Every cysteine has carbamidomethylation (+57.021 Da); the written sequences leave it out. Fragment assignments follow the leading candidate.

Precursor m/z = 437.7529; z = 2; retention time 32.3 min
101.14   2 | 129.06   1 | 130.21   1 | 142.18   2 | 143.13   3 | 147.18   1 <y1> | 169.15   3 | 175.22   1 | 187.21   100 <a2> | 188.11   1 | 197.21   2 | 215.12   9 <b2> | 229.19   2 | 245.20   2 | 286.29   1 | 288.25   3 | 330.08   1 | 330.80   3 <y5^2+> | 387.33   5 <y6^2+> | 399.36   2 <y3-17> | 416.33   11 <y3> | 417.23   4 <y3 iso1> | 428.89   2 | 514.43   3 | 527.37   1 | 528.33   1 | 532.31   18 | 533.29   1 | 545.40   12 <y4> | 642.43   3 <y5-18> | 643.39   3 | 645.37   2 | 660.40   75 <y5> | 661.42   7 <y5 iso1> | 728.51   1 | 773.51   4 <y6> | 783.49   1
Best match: TIDELRK
Estimated probability: 0.98
Other possibilities: none in contention
Modified residues: none | Molecular formula: C37H67N11O13 | Cleavages seen: 5 of 6 | Protein's organism: Salmonella phage | Stretches of unproven order: L5-R6

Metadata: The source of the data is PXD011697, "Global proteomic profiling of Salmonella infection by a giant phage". The sample derives from Salmonella phage SPN3US. Recorded for this sample: material: cells; medium: M9CA medium with glucose. The proteins were cleaved with trypsin. MS instrument: Orbitrap Fusion Lumos. The fragment scans are low resolution (about ±0.5 m/z).